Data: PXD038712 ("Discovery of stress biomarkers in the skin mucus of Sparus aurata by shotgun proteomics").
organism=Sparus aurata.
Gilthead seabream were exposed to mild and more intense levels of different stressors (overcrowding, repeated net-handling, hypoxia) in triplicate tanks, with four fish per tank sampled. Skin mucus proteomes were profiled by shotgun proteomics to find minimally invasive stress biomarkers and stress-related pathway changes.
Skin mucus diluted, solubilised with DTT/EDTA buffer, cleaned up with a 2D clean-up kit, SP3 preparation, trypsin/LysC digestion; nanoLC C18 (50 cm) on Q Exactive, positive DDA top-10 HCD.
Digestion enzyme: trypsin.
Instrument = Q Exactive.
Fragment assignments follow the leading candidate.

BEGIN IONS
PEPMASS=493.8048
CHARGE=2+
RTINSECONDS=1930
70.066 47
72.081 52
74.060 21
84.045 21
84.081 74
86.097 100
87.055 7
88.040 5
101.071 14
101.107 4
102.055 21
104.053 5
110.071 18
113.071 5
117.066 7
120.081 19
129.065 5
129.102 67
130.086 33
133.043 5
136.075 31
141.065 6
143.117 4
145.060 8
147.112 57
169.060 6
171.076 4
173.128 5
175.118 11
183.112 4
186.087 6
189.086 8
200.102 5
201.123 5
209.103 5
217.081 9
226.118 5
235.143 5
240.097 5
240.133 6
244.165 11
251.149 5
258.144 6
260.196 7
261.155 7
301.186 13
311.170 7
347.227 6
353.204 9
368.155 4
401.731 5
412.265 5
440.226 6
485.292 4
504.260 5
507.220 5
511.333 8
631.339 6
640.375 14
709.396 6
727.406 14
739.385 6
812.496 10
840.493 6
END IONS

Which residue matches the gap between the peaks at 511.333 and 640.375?
Gap of 129.042 observed, consistent with residue mass 129.043 for glutamate (E).

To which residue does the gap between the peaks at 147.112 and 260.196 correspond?
Measured gap 113.084 versus residue mass 113.084: a match to leucine or isoleucine (L/I).

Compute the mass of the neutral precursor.
Using (m/z − 1.00728) × 2, the mass is 985.595 Da.

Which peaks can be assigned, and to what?
immonium L/I = 86.097; immonium K-NH3 = 84.081; y1-H2O = 129.102; y1 = 147.112; immonium V = 72.081; y1-NH3 = 130.086; immonium E-H2O = 84.045; immonium E = 102.055; b6 = 640.375; b7 = 727.406; a8 = 812.496; b5 = 511.333; y2 = 260.196; b7-H2O = 709.396; b8 = 840.493; y3 = 347.227; b4 = 412.265; precursor-NH3++ = 485.292; immonium K = 101.107

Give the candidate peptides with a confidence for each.
RAALVESLK
Match probability: 0.99
Alternatives: none in contention

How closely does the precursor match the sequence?
Expected m/z 493.8033; deviation +3.1 ppm.

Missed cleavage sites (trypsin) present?
1 missed: after R1.

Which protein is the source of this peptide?
Envoplakin a (evpla, A0A671YGU6), residues 474 to 482.